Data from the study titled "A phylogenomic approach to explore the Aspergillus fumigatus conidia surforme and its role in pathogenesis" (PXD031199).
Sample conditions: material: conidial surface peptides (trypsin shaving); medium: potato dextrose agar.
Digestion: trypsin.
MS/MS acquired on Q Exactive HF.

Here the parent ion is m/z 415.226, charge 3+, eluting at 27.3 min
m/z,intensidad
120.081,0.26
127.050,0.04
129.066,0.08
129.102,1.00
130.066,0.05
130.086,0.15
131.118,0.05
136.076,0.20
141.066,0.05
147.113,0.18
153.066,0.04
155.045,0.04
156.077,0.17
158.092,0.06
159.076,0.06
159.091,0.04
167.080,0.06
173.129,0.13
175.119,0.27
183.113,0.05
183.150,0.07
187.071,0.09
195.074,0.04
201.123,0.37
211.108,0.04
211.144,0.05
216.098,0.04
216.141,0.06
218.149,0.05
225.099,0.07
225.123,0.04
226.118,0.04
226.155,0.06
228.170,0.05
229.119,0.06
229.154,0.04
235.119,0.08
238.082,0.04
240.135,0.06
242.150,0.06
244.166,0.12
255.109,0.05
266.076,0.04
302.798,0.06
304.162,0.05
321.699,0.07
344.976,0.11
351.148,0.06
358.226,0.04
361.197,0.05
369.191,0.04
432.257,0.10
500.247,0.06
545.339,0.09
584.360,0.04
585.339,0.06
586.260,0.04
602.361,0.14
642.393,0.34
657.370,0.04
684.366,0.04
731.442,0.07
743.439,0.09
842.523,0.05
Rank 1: TNGEVTPLKER, 99%
Molecular formula: C52H90N16O19; Calculated monoisotopic mass: 1242.6568 Da; Observed mass: 1242.656 Da
Identified fragments: 158.092 -> y1-NH3, 175.119 -> y1, 216.098 -> b2, 255.109 -> b3-H2O, 304.162 -> y2, 321.699 -> y5^2, 432.257 -> y3, 545.339 -> y4, 642.393 -> y5, 743.439 -> y6